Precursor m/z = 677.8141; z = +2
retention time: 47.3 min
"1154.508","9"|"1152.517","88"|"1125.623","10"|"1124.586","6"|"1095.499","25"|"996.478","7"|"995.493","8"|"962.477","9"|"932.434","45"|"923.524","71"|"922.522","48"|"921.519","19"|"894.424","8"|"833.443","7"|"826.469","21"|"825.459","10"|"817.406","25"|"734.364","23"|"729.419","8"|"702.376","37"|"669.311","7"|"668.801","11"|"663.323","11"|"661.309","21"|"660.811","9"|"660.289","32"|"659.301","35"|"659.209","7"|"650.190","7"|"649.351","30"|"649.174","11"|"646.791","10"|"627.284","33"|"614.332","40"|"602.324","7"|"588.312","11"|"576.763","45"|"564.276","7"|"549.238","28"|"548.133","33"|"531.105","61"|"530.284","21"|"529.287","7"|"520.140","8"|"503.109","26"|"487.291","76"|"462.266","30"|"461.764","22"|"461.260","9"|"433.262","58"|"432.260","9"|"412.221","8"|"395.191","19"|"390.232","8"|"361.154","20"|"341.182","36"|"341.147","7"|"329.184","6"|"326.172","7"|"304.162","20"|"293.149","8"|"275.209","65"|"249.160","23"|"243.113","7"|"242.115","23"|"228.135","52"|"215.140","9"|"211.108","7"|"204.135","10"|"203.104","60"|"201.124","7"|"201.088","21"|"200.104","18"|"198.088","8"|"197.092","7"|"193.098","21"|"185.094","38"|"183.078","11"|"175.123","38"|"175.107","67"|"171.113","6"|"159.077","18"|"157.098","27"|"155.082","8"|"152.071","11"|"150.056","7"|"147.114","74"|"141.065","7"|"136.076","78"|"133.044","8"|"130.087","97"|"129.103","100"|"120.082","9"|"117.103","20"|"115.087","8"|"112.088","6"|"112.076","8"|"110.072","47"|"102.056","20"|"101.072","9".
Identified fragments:
147.114 y_1 +K
275.209 y_2 +K
390.232 y_3 +D
487.291 y_4 +P
702.376 y_6 +SQ
817.406 y_7 +D
932.434 y_8 +D
1095.499 y_9 +Y
1152.517 y_10 +G
576.763 y_10(2+)
627.284 y_11(2+) +T
203.104 b_2 +TT
129.103 y_1-H2O
130.087 y_1-NH3
185.094 b_2-H2O
242.115 b_3-H2O
175.107 a_2
668.801 prec-H2O(2+)
341.147 int. QPD
341.182 int. PDK
101.072 immonium Q
136.076 immonium Y
Rank 1: TTGYDDSQPDKK [confident]
Modifications: none; Mass error: +6.5 ppm; Matched intensity: 44%; Bond coverage: 10 of 11; Species: Homo sapiens; Neutral mass: 1353.614 Da; Residues the ladder does not order: S7-Q8

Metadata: The sample is from Homo sapiens. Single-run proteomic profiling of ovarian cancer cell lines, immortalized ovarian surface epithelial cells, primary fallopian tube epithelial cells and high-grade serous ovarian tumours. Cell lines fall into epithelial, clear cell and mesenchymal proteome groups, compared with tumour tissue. Recorded for this sample: material: cell line; clinical group: cervical cancer; strain: ME180C13. The data were collected using HCD fragmentation.